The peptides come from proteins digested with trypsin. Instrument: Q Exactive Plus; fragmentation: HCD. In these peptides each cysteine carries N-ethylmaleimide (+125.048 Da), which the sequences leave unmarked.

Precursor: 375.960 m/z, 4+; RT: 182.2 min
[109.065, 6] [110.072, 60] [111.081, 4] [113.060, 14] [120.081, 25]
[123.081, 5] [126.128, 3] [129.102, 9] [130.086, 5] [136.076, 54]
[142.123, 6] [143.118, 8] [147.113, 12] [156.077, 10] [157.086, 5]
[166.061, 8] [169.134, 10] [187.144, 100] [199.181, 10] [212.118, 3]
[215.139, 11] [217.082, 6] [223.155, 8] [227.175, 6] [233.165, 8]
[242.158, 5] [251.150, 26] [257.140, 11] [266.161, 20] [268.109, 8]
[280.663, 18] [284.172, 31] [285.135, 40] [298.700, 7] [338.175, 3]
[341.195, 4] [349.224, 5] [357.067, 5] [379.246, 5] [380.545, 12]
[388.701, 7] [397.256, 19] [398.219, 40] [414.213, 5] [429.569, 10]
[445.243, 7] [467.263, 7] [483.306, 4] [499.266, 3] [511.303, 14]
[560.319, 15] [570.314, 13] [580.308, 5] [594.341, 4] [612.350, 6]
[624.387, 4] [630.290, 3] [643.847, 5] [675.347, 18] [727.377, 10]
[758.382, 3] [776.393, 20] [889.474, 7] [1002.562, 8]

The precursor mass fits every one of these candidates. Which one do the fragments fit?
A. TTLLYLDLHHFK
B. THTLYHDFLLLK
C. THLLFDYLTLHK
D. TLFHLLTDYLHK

(D)
Count the b and y ions that match: 3 for A, 3 for B, 8 for C and 20 for D.

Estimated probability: 99%
Matched peaks: {"a2": 187.14, "imm(H)": 110.07, "imm(Y)": 136.08, "int(FH)": 285.14, "int(LFH)": 398.22, "y2": 284.17, "int(HL)": 251.15, "imm(F)": 120.08, "y2-H2O": 266.16, "y6": 776.39, "y3": 397.26, "y5": 675.35, "y4 2+": 280.66, "y4": 560.32, "int(LFHL)": 511.30, "y9 2+": 570.31, "y9 3+": 380.55, "y1": 147.11, "int(FH-CO)": 257.14, "b2": 215.14, "int(LL-CO)": 199.18, "y10 3+": 429.57, "y1-H2O": 129.10, "int(HL-CO)": 223.16, "y8": 1002.56, "y6 2+": 388.70, "y7": 889.47, "y7 2+": 445.24, "y11 3+": 467.26, "b5": 612.35, "int(LL)": 227.18, "int(TD)": 217.08, "y10 2+": 643.85, "y1-NH3": 130.09, "y3-H2O": 379.25, "int(YLH)": 414.21, "b5-H2O": 594.34, "y6-H2O": 758.38, "b4": 499.27, "y5 2+": 338.18}